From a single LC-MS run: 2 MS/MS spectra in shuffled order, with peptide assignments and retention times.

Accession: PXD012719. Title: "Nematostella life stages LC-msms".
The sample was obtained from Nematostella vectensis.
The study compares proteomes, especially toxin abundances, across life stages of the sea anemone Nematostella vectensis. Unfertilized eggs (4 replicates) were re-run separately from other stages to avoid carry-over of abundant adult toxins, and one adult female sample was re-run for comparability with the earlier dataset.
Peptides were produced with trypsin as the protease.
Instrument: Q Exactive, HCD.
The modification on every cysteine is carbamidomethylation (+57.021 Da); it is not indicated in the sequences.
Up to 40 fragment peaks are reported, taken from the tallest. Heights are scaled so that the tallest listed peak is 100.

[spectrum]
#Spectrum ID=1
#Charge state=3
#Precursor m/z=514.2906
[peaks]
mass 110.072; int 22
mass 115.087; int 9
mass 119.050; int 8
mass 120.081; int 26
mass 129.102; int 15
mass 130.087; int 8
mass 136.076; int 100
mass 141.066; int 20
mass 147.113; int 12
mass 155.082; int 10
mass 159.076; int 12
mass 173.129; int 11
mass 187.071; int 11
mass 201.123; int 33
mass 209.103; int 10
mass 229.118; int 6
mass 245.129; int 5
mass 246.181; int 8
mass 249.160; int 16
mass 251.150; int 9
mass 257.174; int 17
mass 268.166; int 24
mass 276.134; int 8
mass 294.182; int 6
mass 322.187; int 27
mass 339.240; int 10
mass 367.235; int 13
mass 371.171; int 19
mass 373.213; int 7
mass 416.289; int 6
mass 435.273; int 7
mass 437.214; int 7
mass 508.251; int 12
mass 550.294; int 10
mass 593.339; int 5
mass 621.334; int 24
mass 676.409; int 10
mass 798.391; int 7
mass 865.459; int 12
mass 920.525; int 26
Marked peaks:
ion	m/z
y(1) +K	147.113
y(2) +V	246.181
y(4) +GL	416.289
y(5)^2 +P	257.174
y(6) +Y	676.409
y(8) +PF	920.525
b(2) +AD	187.071
b(5) +LAH	508.251
b(6) +L	621.334
b(8) +PF	865.459
y(1)-18	129.102
y(1)-17	130.087
a(2)	159.076
a(6)	593.339
PG internal	155.082
DL-28 internal	201.123
AH internal	209.103
DL internal	229.118
PF internal	245.129
HL internal	251.150
PGL internal	268.166
LAH internal	322.187
PGLV internal	367.235
LAHL internal	435.273
DLAH internal	437.214
immonium H	110.072
immonium F	120.081
immonium Y	136.076
Candidate: ADLAHLPFYPGLVK [firm, 99%]
Eluted at 103.5 min

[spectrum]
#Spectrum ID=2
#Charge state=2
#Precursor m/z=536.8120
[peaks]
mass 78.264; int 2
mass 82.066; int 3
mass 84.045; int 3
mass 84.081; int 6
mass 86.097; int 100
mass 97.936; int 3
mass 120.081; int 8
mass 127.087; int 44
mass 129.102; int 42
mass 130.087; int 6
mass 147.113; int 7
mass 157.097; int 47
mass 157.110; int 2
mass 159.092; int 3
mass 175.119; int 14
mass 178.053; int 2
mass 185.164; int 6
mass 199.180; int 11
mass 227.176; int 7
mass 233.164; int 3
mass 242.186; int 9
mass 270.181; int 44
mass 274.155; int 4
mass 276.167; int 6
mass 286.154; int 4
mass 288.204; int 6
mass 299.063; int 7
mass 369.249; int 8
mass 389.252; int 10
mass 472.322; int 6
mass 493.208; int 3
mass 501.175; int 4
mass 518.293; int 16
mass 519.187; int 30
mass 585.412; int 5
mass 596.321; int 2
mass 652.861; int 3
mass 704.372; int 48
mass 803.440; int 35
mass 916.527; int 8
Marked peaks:
ion	m/z
y(1) +R	175.119
y(2) +T	276.167
y(3) +L	389.252
y(4) +E	518.293
y(5) +W	704.372
y(6) +V	803.440
y(7) +I	916.527
b(1) +(+43.01)-L	157.097
b(2) +I	270.181
b(3) +V	369.249
y(1)-18	157.110
a(1)	129.102
a(2)	242.186
VW internal	286.154
immonium E-18	84.045
immonium L/I	86.097
immonium W	159.092
Candidate: (+43.01)-LIVWELTR [good, 85%]; else other [speculative, 15%]
Eluted at 152.6 min